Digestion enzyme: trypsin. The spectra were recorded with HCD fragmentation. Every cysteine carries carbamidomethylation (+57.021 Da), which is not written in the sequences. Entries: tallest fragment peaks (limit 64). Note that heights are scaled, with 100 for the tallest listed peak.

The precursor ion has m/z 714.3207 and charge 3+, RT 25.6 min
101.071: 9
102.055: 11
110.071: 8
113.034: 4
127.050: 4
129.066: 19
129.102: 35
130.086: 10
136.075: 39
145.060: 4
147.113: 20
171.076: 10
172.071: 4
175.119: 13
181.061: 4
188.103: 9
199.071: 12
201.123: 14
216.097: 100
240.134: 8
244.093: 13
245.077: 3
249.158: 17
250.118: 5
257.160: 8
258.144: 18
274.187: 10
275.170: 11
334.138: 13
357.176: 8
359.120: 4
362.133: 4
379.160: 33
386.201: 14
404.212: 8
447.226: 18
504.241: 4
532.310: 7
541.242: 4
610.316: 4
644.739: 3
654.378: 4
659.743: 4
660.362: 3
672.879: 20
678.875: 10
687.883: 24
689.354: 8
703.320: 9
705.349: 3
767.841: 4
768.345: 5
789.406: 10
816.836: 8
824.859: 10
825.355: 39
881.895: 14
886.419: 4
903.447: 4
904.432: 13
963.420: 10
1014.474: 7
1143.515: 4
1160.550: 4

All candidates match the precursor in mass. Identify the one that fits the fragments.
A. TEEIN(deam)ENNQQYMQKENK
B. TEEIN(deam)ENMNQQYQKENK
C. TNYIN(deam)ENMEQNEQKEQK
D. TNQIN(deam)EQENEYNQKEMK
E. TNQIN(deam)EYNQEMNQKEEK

Option C: TNYIN(deam)ENMEQNEQKEQK.

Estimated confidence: 95%
Assignments: 101.071 Imm-Q, 102.055 Imm-E, 129.102 y1-H2O, 130.086 y1-NH3, 136.075 Imm-Y, 147.113 y1, 188.103 a2, 199.071 b2-NH3, 216.097 b2, 244.093 internal EN, 245.077 internal N(deam)E, 257.160 y2-H2O, 258.144 y2-NH3, 275.170 y2, 359.120 internal N(deam)EN, 362.133 b3-NH3, 379.160 b3, 386.201 y3-H2O, 404.212 y3, 532.310 y4, 660.362 y5, 703.320 y11^2, 767.841 y12^2, 768.345 y12^2 iso1, 789.406 y6, 816.836 y13-NH3^2, 825.355 y13^2, 881.895 y14^2, 886.419 y7-NH3, 903.447 y7, 963.420 y15^2, 1014.474 y8-NH3, 1143.515 y9-NH3, 1160.550 y9